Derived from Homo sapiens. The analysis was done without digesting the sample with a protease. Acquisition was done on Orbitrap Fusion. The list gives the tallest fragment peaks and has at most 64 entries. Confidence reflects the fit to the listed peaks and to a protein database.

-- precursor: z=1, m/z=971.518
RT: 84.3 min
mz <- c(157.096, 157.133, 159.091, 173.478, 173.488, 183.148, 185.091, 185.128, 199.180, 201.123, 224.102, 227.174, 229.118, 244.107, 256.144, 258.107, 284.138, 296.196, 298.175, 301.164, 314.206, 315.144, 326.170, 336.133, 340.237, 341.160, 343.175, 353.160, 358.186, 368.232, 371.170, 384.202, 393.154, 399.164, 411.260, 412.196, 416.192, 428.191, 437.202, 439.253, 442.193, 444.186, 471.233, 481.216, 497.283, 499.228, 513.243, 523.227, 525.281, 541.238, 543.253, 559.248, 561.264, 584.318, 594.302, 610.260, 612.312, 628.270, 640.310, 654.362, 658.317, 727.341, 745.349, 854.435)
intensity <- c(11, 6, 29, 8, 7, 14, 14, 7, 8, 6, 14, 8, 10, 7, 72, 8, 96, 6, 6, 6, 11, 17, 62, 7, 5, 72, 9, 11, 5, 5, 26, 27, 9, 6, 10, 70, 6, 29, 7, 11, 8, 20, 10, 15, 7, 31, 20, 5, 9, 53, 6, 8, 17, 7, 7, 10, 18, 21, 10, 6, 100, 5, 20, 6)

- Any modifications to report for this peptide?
  No modification to report.

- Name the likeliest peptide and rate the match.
  ILSPWGAEV (prob. 98%)

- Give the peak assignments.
  658.317 → y6
341.160 → internal PWG
412.196 → internal PWGA
541.238 → internal PWGAE
159.091 → imm. W
428.191 → internal SPWG
371.170 → internal SPW
745.349 → y7
444.186 → internal WGAE
315.144 → internal WGA
561.264 → y5
314.206 → b3
353.160 → internal SPW-H2O
229.118 → y2-H2O
411.260 → b4
640.310 → y6-H2O
227.174 → b2
199.180 → a2
258.107 → internal GAE
543.253 → y5-H2O
298.175 → internal LSP
654.362 → b6
854.435 → b8
727.341 → y7-H2O

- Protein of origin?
  Poly [ADP-ribose] polymerase 1 (PARP1, P09874), residues 477 to 485.

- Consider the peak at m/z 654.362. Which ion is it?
  The ion b6 accounts for m/z 654.362: the first 6 residues (ILSPWG), charge 1+.